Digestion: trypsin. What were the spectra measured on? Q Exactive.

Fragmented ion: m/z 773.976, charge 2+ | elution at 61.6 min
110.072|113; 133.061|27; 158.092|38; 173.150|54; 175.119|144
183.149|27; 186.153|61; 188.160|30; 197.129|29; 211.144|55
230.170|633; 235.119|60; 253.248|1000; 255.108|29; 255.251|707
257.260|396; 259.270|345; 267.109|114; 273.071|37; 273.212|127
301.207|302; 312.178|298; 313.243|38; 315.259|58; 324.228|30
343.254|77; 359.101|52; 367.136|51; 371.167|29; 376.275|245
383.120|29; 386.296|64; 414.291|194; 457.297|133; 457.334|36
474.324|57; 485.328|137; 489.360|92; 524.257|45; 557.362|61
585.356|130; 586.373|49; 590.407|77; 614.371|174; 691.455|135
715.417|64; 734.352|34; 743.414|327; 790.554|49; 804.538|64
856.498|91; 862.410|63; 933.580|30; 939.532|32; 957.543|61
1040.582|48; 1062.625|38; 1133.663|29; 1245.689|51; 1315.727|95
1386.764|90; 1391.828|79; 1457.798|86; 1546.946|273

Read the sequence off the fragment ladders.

Precursor m/z 773.976 at 2+ works out to 1545.937 Da neutral mass.

From a start of water plus a proton (19.018), the y ions read from the C-terminal end:
y1 376.275: +357.257 = K(+229.16)
y2 489.360: +113.085 = L/I
y3 590.407: +101.047 = T
y4 691.455: +101.048 = T
y5 804.538: +113.083 = L/I
y6 933.580: +129.042 = E
y7 1062.625: +129.045 = E
y8 1133.663: +71.038 = A
The gap from the last y ion to the whole peptide (MH+) is 413.28, which corresponds to possibly A + L/I, after taking off the terminal +229.16

b ladder (N-terminus first), start = proton (1.007):
b1 301.207: +300.200 = A with the terminal +229.16
b2 414.291: +113.084 = L/I
b3 485.328: +71.037 = A
b4 614.371: +129.043 = E
b5 743.414: +129.043 = E
b6 856.498: +113.084 = L/I
b7 957.543: +101.045 = T
Last b ion to MH+ minus water: 571.39 = an unresolved gap

The peptide in the match is [TMT6plex]-ALAEEITTLK[TMT6plex], at 1545.938 Da by calculation. The ladders do not distinguish L from I.

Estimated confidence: 99%
Fragment annotation: 230.170 whole tag | 273.212 a1 | 301.207 b1 | 376.275 y1 | 386.296 a2 | 414.291 b2 | 457.334 a3 | 485.328 b3 | 489.360 y2 | 586.373 a4 | 590.407 y3 | 614.371 b4 | 691.455 y4 | 715.417 a5 | 743.414 b5 | 804.538 y5 | 856.498 b6 | 933.580 y6 | 939.532 b7-18 | 957.543 b7 | 1040.582 b8-18 | 1062.625 y7 | 1133.663 y8 | 1546.946 precursor